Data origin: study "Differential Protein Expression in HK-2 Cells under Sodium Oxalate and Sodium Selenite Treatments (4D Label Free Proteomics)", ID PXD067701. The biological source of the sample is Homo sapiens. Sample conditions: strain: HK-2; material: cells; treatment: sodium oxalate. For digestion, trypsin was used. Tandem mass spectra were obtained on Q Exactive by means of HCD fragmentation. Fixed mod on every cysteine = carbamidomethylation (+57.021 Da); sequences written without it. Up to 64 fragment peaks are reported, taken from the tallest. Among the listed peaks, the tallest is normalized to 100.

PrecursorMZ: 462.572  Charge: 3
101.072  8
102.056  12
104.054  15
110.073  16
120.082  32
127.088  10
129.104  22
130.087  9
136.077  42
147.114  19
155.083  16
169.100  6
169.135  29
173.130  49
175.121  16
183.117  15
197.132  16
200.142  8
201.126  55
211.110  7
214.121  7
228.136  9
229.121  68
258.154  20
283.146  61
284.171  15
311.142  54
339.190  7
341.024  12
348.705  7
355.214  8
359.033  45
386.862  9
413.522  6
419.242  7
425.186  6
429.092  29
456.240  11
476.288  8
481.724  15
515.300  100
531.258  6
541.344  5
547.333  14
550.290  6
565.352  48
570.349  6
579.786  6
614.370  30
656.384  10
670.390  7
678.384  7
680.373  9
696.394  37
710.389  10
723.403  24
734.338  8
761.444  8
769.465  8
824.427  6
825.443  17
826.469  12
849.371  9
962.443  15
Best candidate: LNPVLDYDHGSR
Conf.: good, 90%
Modifications: none
Formula: C60H92N18O20
Theoretical neutral mass: 1384.6735 Da
Cleavages seen: 7 of 11
Organism: Homo sapiens
Peptide ends: one end was not made by the enzyme
Fragment matches: 175.121 y1+ | 456.240 y4+ | 734.338 y6+ | 425.186 y7++ | 962.443 y8+ | 481.724 y8++ | 531.258 y9++ | 579.786 y10++ | 386.862 y10+++ | 228.136 b2+ | 211.110 b2-NH3+ | 200.142 a2+ | 110.073 imm. H | 136.077 imm. Y